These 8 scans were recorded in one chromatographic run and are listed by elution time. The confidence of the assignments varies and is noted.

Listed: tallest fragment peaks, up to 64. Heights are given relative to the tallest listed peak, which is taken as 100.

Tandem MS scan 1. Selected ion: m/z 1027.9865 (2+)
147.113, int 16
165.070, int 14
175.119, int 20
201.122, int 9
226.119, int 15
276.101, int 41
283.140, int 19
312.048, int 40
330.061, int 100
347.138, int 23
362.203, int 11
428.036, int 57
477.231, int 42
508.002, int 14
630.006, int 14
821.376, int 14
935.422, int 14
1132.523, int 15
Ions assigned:
mz,ion
147.11,y1
362.20,y4
477.23,y5
821.38,y8
935.42,y9
276.10,b2
347.14,b3
283.14,b3-CH4SO
Proposed peptides: {"M(+15.99)QAAGAQAYLVNTGWN(+0.98)GTGK": "90%"}
Calculated monoisotopic mass: 2053.9527 Da; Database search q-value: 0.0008

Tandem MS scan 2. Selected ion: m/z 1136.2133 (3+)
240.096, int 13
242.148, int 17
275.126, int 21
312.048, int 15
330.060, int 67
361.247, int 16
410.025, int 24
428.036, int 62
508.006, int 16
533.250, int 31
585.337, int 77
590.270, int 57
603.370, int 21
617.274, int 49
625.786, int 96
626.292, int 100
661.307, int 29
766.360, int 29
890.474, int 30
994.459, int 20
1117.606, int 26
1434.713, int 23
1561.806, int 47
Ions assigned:
mz,ion
361.25,y3
603.37,y5
890.47,y8
1117.61,y10
1561.81,y14
275.13,b2
766.36,b6
994.46,b8
533.25,b9++
590.27,b10++
625.79,b11++
661.31,b12++
1434.71,b13
617.27,b11-NH3++
626.29,b11++ 13C
Proposed peptides: {"HHQTYVNNANAALES(+79.97)LPEFANLSAEELITK at M+2": "90%"}
Calculated monoisotopic mass: 3403.6086 Da

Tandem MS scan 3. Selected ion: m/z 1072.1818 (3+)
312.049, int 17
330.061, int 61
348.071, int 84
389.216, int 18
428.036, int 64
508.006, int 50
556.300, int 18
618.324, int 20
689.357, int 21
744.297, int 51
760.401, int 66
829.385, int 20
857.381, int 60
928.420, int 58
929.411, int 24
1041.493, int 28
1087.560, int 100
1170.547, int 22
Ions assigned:
mz,ion
389.22,y4
618.32,y6
689.36,y7
760.40,y8
1087.56,y11
744.30,b7
857.38,b8
928.42,b9
1170.55,b11
829.39,a8
Proposed peptides: {"HADAGYEIAIEC(+57.02)AAEQGLNLPMVAATQGNAK at M+1": "75%", "HADAGYEIAIEC(+57.02)AAEQGLN(+0.98)LPMVAATQGNAK": "10%", "another sequence or form": "15%"}
The extra dalton could be deamidation or an isotope peak.
Protein: Urocanate hydratase (hutU, A6T6L0); Protein positions: 532-562

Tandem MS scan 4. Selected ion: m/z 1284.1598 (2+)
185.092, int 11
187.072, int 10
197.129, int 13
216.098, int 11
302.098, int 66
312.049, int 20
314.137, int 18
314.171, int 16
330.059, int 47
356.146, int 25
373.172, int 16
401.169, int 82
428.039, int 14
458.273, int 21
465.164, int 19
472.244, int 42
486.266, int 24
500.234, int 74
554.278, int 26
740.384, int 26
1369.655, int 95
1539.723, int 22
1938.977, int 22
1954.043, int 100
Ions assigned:
mz,ion
554.28,y5
740.38,y7
1369.66,y13
187.07,b2
302.10,b3
401.17,b4
500.23,b5
373.17,a4
472.24,a5
314.17,int. DVV
Proposed peptides: {"GEDVVIPGLFAVGEIAC(+57.02)VSVHGANR at M+1": "90%"}
Calculated monoisotopic mass: 2565.3010 Da; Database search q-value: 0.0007

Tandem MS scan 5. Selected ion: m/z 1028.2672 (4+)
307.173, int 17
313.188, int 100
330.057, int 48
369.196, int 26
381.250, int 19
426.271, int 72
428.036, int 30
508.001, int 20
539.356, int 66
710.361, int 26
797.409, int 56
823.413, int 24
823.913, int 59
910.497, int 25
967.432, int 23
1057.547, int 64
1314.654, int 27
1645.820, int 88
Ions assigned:
mz,ion
369.20,y3
710.36,y6
797.41,y7
910.50,y8
1057.55,y9
1314.65,y12
1645.82,y15
823.41,y15++
313.19,b3
426.27,b4
539.36,b5
823.91,y15++ 13C
Proposed peptides: {"LAQLLPESYYQQAATEITLEQAPAYAADFLSNNIHGR at M+3": "65%", "LAQLLPESYYQ(+0.98)QAATEITLEQAPAYAADFLSNNIHGR at M+2": "10%", "LAQLLPESYYQQ(+0.98)AATEITLEQAPAYAADFLSNNIHGR at M+2": "10%", "LAQLLPESYYQQAATEITLEQ(+0.98)APAYAADFLSNNIHGR at M+2": "5%"}
The extra dalton could be deamidation or an isotope peak.

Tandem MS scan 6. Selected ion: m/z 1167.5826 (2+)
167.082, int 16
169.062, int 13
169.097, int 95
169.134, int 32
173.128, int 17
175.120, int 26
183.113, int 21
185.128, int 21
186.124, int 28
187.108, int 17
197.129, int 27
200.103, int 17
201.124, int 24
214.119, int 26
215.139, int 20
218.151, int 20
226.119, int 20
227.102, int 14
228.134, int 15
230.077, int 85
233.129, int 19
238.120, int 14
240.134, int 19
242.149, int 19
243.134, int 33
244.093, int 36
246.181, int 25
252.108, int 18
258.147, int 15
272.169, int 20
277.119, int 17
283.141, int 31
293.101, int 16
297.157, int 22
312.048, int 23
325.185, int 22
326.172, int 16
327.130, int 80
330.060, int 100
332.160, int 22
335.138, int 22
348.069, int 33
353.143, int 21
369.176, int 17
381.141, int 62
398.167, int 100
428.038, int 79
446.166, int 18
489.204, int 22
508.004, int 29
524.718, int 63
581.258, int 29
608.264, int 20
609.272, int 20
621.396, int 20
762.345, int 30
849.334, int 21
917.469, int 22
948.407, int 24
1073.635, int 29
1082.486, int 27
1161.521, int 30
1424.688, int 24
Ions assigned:
mz,ion
246.18,y2
621.40,y5
1073.64,y10
230.08,b2
327.13,b3
398.17,b4
381.14,b4-NH3
283.14,int. NPA
325.19,int. GPVA
332.16,int. PAY
Proposed peptides: {"DNPAYFEEFFGPVAQIYVVK at M+1": "60%", "another sequence or form": "40%"}

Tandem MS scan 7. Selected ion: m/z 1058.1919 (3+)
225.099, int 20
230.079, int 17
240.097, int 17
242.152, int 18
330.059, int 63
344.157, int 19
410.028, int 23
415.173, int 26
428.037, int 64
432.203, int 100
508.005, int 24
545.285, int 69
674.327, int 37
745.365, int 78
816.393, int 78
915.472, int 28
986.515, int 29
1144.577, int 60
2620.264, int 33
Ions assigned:
mz,ion
432.20,y3
545.29,y4
674.33,y5
745.37,y6
915.47,y8
986.52,y9
1144.58,y11
415.17,y3-NH3
230.08,int. DN
Proposed peptides: {"LVATQYHQADNMTDALAALSAAVAAELPC(+57.02)R at M+1": "80%", "another sequence or form": "20%"}

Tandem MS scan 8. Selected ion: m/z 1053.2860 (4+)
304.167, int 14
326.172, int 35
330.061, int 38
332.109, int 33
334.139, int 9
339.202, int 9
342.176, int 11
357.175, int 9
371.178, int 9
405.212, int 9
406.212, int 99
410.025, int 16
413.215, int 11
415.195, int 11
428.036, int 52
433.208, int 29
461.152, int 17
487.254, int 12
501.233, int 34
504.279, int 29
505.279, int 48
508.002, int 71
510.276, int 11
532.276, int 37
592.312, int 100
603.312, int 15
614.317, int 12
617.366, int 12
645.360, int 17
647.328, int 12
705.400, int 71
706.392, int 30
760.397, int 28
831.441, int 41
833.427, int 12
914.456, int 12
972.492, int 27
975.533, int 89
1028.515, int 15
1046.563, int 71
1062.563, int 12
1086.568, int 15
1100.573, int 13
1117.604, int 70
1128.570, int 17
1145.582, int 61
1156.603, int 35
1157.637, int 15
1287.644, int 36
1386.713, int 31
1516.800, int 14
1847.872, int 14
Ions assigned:
mz,ion
406.21,y3
505.28,y4
592.31,y5
705.40,y6
975.53,y9
1046.56,y10
1117.60,y11
304.17,b3
433.21,b4
532.28,b5
645.36,b6
1145.58,b11
1100.57,y11-NH3
415.20,b4-H2O
914.46,b9-H2O
1028.52,b10-H2O
405.21,a4
504.28,a5
617.37,a6
326.17,int. PLD
332.11,int. SED
342.18,int. AGNV
357.18,int. DVAA
461.15,int. ESED
647.33,int. PNVHQA
Proposed peptides: {"FGVEVIADTNVPLDPNVHQAIAMVESEDVAAGNVLSVMQK at M+3": "85%", "another sequence or form": "15%"}
Calculated monoisotopic mass: 4206.0977 Da

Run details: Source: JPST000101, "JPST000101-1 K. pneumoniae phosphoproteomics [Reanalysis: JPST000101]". Organism of origin: Klebsiella pneumoniae. Conditions of this sample: extract: phosphopeptide enrichment. The peptides come from proteins digested with trypsin. Instrument: TripleTOF 5600.